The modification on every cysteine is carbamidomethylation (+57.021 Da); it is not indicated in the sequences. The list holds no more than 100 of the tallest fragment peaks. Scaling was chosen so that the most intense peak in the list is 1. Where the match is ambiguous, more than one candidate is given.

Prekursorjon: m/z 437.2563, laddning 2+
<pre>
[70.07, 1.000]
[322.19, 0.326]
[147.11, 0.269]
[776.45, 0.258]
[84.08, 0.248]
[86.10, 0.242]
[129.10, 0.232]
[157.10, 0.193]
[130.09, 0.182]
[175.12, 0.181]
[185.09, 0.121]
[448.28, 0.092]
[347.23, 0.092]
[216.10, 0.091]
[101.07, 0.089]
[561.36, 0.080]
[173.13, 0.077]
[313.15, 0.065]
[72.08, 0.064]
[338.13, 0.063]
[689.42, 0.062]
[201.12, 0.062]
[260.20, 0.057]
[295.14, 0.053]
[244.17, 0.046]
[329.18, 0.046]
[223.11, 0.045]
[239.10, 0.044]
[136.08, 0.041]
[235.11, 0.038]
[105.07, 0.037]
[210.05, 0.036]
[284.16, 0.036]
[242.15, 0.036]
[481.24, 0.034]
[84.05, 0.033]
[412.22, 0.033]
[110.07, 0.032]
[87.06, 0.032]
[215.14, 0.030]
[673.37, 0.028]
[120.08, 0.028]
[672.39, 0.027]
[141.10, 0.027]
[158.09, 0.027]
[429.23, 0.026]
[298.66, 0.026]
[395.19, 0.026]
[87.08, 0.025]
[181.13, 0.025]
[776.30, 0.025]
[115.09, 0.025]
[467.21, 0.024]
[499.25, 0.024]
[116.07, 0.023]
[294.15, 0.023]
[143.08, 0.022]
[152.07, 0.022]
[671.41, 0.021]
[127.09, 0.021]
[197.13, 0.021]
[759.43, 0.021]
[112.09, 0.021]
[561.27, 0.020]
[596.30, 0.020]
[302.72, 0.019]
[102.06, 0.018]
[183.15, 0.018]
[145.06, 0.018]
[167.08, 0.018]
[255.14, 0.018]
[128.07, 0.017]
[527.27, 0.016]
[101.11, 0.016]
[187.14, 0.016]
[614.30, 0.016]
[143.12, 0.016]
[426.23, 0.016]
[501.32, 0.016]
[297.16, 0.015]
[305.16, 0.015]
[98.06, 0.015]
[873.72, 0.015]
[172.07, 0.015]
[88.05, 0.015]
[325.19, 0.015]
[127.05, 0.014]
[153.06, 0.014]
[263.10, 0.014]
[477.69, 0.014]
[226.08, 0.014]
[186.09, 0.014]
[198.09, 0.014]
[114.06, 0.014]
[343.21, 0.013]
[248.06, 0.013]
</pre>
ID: PSQLTSIK - confident, 99%
Chemical formula: C38H68N10O13; Precursor error: +1.5 ppm; Bonds covered: 7 of 7; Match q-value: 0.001; Protein's organism: Caenorhabditis elegans; Precursor neutral mass: 872.498 Da; Termini: one end was not made by the enzyme; Order not shown by the fragments: none
Peak assignments: Imm-P = 70.07, Imm-Q-17 = 84.05, Imm-K-17 = 84.08, Imm-L/I = 86.10, Imm-Q = 101.07, Imm-K = 101.11, y1-18 = 129.10, y1-17 = 130.09, y1 = 147.11, a2 = 157.10, b2-18 = 167.08, internal SI-28 = 173.13, b2 = 185.09, internal LT-28 = 187.14, internal LT-18 = 197.13, internal SQ-18 = 198.09, internal SI = 201.12, internal LT = 215.14, internal SQ = 216.10, internal QL = 242.15, y2 = 260.20, b3-18 = 295.14, b3 = 313.15, internal SQL = 329.18, y3 = 347.23, b4 = 426.23, y4 = 448.28, b5 = 527.27, y5 = 561.36, b6-18 = 596.30, y6-18 = 671.41, y6-17 = 672.39, y6 = 689.42, y7-17 = 759.43, y7 = 776.45

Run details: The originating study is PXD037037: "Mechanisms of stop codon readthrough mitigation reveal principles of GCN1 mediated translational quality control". Organisms in this study: Caenorhabditis elegans and Homo sapiens. Digested with trypsin. The measurements used Q Exactive HF as the mass spectrometer and HCD for fragmentation.